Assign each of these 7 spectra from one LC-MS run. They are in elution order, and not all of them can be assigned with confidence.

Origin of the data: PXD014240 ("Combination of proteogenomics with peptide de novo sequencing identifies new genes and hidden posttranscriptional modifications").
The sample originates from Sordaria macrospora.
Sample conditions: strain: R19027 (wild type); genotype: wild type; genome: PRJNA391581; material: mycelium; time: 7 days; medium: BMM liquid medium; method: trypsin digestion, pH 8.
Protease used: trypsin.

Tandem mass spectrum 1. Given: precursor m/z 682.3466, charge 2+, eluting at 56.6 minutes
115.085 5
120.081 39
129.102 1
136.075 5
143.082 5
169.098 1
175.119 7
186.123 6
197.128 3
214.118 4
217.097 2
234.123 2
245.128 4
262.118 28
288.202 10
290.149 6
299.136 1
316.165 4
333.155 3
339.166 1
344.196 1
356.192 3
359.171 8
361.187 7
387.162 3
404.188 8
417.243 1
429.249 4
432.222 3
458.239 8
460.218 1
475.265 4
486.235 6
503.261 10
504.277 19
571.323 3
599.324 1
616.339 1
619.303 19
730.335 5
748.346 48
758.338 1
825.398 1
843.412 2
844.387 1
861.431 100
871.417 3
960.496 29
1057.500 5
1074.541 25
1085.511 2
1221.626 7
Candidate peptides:
- AAFNVLEDSELR [firm, 99%]
Mods: none
Theoretical neutral mass: 1362.6779 Da
Termini: one end was not made by the enzyme
Order not fixed by the main ion series: none
Fragment annotation:
115.085 5 a2
120.081 39 immonium F
129.102 1 none
136.075 5 none
143.082 5 b2
169.098 1 none
175.119 7 y1
186.123 6 internal-NV-28
197.128 3 none
214.118 4 internal-NV
217.097 2 none
234.123 2 internal-FN-28
245.128 4 none
262.118 28 internal-FN
288.202 10 y2
290.149 6 b3
299.136 1 none
316.165 4 none
333.155 3 internal-AFN
339.166 1 none
344.196 1 none
356.192 3 none
359.171 8 none
361.187 7 internal-FNV
387.162 3 b4-17
404.188 8 b4
417.243 1 y3
429.249 4 none
432.222 3 internal-AFNV
458.239 8 none
460.218 1 none
475.265 4 a5
486.235 6 b5-17
503.261 10 b5
504.277 19 y4
571.323 3 none
599.324 1 b6-17
616.339 1 b6
619.303 19 y5
730.335 5 y6-18
748.346 48 y6
758.338 1 none
825.398 1 none
843.412 2 y7-18
844.387 1 none
861.431 100 y7
871.417 3 none
960.496 29 y8
1057.500 5 none
1074.541 25 y9
1085.511 2 none
1221.626 7 none

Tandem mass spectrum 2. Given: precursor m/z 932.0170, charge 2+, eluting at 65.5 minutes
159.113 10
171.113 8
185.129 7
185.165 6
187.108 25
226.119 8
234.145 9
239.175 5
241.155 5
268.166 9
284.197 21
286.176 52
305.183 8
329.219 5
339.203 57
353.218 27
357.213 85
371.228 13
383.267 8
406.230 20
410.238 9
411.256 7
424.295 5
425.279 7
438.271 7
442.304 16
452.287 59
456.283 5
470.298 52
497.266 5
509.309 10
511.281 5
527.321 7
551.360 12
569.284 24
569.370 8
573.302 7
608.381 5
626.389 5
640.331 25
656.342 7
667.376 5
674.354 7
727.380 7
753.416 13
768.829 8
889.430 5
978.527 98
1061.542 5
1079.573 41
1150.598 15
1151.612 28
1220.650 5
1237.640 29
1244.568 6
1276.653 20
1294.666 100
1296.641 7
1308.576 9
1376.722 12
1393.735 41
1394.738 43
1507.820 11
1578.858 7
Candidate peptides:
- SVVALVGSATPQLAYTASK [firm, 99%]
Mods: none
Theoretical neutral mass: 1862.0149 Da
Termini: one end was not made by the enzyme
Order not fixed by the main ion series: S1-V2, S8-A9, P11-Q12, A14-Y15, S18-K19
Fragment annotation:
159.113 10 a2
171.113 8 internal-VA
185.129 7 internal-AL
185.165 6 none
187.108 25 b2
226.119 8 internal-PQ
234.145 9 y2
239.175 5 none
241.155 5 none
268.166 9 b3-18
284.197 21 internal-VAL
286.176 52 b3
305.183 8 y3
329.219 5 a4
339.203 57 b4-18
353.218 27 none
357.213 85 b4
371.228 13 none
383.267 8 internal-VVAL
406.230 20 y4
410.238 9 internal-PQLA
411.256 7 none
424.295 5 none
425.279 7 none
438.271 7 none
442.304 16 a5
452.287 59 b5-18
456.283 5 none
470.298 52 b5
497.266 5 none
509.309 10 none
511.281 5 none
527.321 7 none
551.360 12 b6-18
569.284 24 none
569.370 8 b6
573.302 7 internal-PQLAY
608.381 5 b7-18
626.389 5 b7
640.331 25 y6
656.342 7 none
667.376 5 none
674.354 7 internal-PQLAYT
727.380 7 none
753.416 13 y7
768.829 8 none
889.430 5 none
978.527 98 y9
1061.542 5 none
1079.573 41 y10
1150.598 15 none
1151.612 28 none
1220.650 5 none
1237.640 29 y12
1244.568 6 none
1276.653 20 y13-18
1294.666 100 y13
1296.641 7 none
1308.576 9 none
1376.722 12 none
1393.735 41 y14
1394.738 43 y14 isotope
1507.820 11 none
1578.858 7 none

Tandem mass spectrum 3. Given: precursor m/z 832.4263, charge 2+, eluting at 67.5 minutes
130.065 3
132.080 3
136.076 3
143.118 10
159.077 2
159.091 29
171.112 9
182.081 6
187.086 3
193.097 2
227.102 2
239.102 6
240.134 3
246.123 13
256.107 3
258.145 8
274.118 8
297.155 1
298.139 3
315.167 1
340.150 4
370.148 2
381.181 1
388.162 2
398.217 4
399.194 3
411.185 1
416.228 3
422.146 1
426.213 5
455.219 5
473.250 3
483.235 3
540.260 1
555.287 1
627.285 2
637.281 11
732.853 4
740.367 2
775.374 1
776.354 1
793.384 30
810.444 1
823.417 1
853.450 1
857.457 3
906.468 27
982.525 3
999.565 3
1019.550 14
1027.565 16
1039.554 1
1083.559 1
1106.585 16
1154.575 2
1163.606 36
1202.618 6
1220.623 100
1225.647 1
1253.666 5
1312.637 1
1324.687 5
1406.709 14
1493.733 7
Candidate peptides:
- GLSWGGSLIRPEATGY [firm, 99%]
Mods: none
Theoretical neutral mass: 1662.8366 Da
Termini: one end was not made by the enzyme
Order not fixed by the main ion series: G1-L2, P11-E12
Fragment annotation:
130.065 3 none
132.080 3 none
136.076 3 immonium Y
143.118 10 a2
159.077 2 internal-TG
159.091 29 immonium W
171.112 9 b2
182.081 6 y1
187.086 3 none
193.097 2 none
227.102 2 internal-PE
239.102 6 y2
240.134 3 b3-18
246.123 13 internal-SW-28
256.107 3 internal-SW-18
258.145 8 b3
274.118 8 internal-SW
297.155 1 none
298.139 3 internal-PEA
315.167 1 internal-GGSL
340.150 4 y3
370.148 2 none
381.181 1 none
388.162 2 internal-SWGG
398.217 4 none
399.194 3 none
411.185 1 y4
416.228 3 none
422.146 1 none
426.213 5 b4-18
455.219 5 none
473.250 3 none
483.235 3 b5-18
540.260 1 b6-18
555.287 1 none
627.285 2 b7-18
637.281 11 y6
732.853 4 none
740.367 2 b8-18
775.374 1 y7-18
776.354 1 y7-17
793.384 30 y7
810.444 1 none
823.417 1 precursor-18(2+)
853.450 1 b9-18
857.457 3 none
906.468 27 y8
982.525 3 none
999.565 3 none
1019.550 14 y9
1027.565 16 b10
1039.554 1 none
1083.559 1 none
1106.585 16 y10
1154.575 2 none
1163.606 36 y11
1202.618 6 y12-18
1220.623 100 y12
1225.647 1 none
1253.666 5 b12
1312.637 1 none
1324.687 5 b13
1406.709 14 y13
1493.733 7 y14

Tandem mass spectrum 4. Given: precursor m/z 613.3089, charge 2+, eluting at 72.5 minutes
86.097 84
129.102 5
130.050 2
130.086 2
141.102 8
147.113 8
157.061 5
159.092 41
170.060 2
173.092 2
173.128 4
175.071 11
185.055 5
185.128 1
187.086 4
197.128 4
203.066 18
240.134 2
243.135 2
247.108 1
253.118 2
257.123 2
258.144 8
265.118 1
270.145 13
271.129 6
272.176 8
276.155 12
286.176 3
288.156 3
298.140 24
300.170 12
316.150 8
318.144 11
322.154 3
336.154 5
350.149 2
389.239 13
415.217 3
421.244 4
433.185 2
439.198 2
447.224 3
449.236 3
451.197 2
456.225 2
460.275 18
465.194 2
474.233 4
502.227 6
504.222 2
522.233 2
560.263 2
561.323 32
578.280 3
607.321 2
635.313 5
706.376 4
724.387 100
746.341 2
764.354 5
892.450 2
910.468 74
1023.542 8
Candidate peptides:
- N[Deamidated]SLWYTALEK [firm, 98%]
Mods: deamidation on N1
Theoretical neutral mass: 1224.6027 Da
Order not fixed by the main ion series: N1-S2
Fragment annotation:
86.097 84 immonium L/I
129.102 5 y1-18
130.050 2 none
130.086 2 y1-17
141.102 8 none
147.113 8 y1
157.061 5 none
159.092 41 immonium W
170.060 2 none
173.092 2 internal-TA
173.128 4 none
175.071 11 a2
185.055 5 b2-18
185.128 1 internal-AL
187.086 4 none
197.128 4 none
203.066 18 b2
240.134 2 none
243.135 2 internal-LE
247.108 1 internal-YT-18
253.118 2 none
257.123 2 none
258.144 8 y2-18
265.118 1 internal-YT
270.145 13 none
271.129 6 none
272.176 8 internal-LW-28
276.155 12 y2
286.176 3 internal-TAL
288.156 3 a3
298.140 24 b3-18
300.170 12 internal-LW
316.150 8 b3
318.144 11 internal-YTA-18
322.154 3 internal-WY-28
336.154 5 internal-YTA
350.149 2 internal-WY
389.239 13 y3
415.217 3 internal-TALE
421.244 4 none
433.185 2 internal-WYT-18
439.198 2 none
447.224 3 y7-17(2+)
449.236 3 internal-YTAL
451.197 2 internal-WYT
456.225 2 none
460.275 18 y4
465.194 2 none
474.233 4 a4
502.227 6 b4
504.222 2 none
522.233 2 internal-WYTA
560.263 2 none
561.323 32 y5
578.280 3 none
607.321 2 none
635.313 5 none
706.376 4 y6-18
724.387 100 y6
746.341 2 none
764.354 5 none
892.450 2 y7-18
910.468 74 y7
1023.542 8 y8

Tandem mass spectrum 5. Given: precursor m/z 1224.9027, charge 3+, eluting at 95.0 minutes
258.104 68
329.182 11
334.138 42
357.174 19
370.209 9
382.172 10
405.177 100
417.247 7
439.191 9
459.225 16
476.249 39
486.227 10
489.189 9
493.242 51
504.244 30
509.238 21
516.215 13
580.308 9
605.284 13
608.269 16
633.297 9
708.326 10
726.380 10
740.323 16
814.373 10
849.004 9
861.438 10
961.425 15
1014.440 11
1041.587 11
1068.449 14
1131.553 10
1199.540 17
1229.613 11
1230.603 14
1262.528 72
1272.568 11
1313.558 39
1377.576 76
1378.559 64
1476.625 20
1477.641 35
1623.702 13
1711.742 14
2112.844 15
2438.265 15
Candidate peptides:
- FGEAVEQAQAVVFLASDEASFVN[Deamidated]GHDM[Oxidation]VVDGGMTK [good, 85%]
- something unlisted [speculative, 15%]
Mods: deamidation on N23 and oxidation on M27
Theoretical neutral mass: 3671.6760 Da
Order not fixed by the main ion series: F1-E3, Q7-V12, F13-A15, S16-S20, G24-H25, D26-V29, G31-K35
Fragment annotation:
258.104 68 none
329.182 11 none
334.138 42 b3
357.174 19 internal-VEQ
370.209 9 internal-AQAV
382.172 10 none
405.177 100 b4
417.247 7 internal-AVVF
439.191 9 none
459.225 16 none
476.249 39 a5
486.227 10 b5-18
489.189 9 none
493.242 51 y5
504.244 30 b5
509.238 21 none
516.215 13 none
580.308 9 none
605.284 13 none
608.269 16 y6
633.297 9 b6
708.326 10 none
726.380 10 none
740.323 16 none
814.373 10 b8-18
849.004 9 none
861.438 10 none
961.425 15 none
1014.440 11 b10-17
1041.587 11 none
1068.449 14 y10
1131.553 10 none
1199.540 17 none
1229.613 11 b12
1230.603 14 none
1262.528 72 y12
1272.568 11 none
1313.558 39 none
1377.576 76 y13
1378.559 64 none
1476.625 20 y14
1477.641 35 y14 isotope
1623.702 13 y15
1711.742 14 none
2112.844 15 y20
2438.265 15 none

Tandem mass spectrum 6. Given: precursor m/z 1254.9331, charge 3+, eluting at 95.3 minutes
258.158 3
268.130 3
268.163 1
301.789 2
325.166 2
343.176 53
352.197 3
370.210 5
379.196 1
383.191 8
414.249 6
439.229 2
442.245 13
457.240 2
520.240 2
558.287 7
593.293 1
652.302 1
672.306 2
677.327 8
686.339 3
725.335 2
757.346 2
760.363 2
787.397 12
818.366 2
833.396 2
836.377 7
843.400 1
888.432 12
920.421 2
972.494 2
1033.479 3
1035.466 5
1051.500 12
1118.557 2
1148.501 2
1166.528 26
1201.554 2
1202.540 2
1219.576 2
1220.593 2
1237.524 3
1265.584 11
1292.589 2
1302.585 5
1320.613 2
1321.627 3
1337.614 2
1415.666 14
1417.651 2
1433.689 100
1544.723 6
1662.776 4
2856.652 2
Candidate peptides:
- GVWVPSPTFFTTSSPSTFSSTQPAVDYTTQTSHTL [good, 90%]
Mods: none
Theoretical neutral mass: 3761.7737 Da
Termini: one end was not made by the enzyme
Order not fixed by the main ion series: G1-W3, P5-F10, T11-S20, T21-Q22, P23-A24, H33-L35
Fragment annotation:
258.158 3 none
268.130 3 none
268.163 1 internal-PAV
301.789 2 none
325.166 2 b3-18
343.176 53 b3
352.197 3 y3-18
370.210 5 y3
379.196 1 none
383.191 8 internal-PSPT
414.249 6 a4
439.229 2 y4-18
442.245 13 b4
457.240 2 y4
520.240 2 internal-PSTFS
558.287 7 y5
593.293 1 none
652.302 1 none
672.306 2 none
677.327 8 internal-PSPTFF
686.339 3 y6
725.335 2 none
757.346 2 none
760.363 2 none
787.397 12 y7
818.366 2 none
833.396 2 none
836.377 7 none
843.400 1 none
888.432 12 y8
920.421 2 none
972.494 2 none
1033.479 3 y9-18
1035.466 5 none
1051.500 12 y9
1118.557 2 b10
1148.501 2 y10-18
1166.528 26 y10
1201.554 2 none
1202.540 2 none
1219.576 2 none
1220.593 2 none
1237.524 3 none
1265.584 11 y11
1292.589 2 none
1302.585 5 none
1320.613 2 none
1321.627 3 none
1337.614 2 none
1415.666 14 y13-18
1417.651 2 none
1433.689 100 y13
1544.723 6 y14-17
1662.776 4 y15
2856.652 2 none

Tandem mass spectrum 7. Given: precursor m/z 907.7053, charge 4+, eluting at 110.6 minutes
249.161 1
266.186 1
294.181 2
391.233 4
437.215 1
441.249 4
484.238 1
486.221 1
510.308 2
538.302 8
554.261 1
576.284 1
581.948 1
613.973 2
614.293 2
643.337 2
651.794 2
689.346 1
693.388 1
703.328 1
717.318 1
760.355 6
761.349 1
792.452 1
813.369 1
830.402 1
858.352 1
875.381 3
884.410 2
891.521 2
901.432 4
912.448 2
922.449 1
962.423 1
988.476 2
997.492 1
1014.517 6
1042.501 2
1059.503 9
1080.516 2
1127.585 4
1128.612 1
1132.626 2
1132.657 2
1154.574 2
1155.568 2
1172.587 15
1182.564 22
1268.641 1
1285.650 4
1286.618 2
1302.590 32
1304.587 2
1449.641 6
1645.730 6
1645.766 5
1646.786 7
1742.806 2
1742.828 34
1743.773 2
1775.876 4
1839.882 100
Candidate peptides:
- ASPDINNYLALIISSSEPPPVFPATASDWHM[Dioxidation]VR [speculative, 35%]
- something unlisted [fair, 65%]
Fragment annotation:
249.161 1 none
266.186 1 none
294.181 2 internal-PPV
391.233 4 internal-PPPV
437.215 1 y3
441.249 4 internal-PPVF
484.238 1 b5
486.221 1 none
510.308 2 none
538.302 8 internal-PPPVF
554.261 1 none
576.284 1 none
581.948 1 none
613.973 2 y16(3+)
614.293 2 none
643.337 2 none
651.794 2 y11(2+)
689.346 1 none
693.388 1 none
703.328 1 none
717.318 1 internal-PDINNY
760.355 6 y5
761.349 1 none
792.452 1 none
813.369 1 none
830.402 1 none
858.352 1 b8-17
875.381 3 b8
884.410 2 none
891.521 2 none
901.432 4 none
912.448 2 none
922.449 1 none
962.423 1 y7
988.476 2 b9
997.492 1 none
1014.517 6 none
1042.501 2 b10-17
1059.503 9 b10
1080.516 2 none
1127.585 4 none
1128.612 1 none
1132.626 2 none
1132.657 2 none
1154.574 2 b11-18
1155.568 2 b11-17
1172.587 15 b11
1182.564 22 none
1268.641 1 b12-17
1285.650 4 b12
1286.618 2 none
1302.590 32 y11
1304.587 2 none
1449.641 6 y12
1645.730 6 none
1645.766 5 y14
1646.786 7 none
1742.806 2 none
1742.828 34 y15
1743.773 2 none
1775.876 4 none
1839.882 100 y16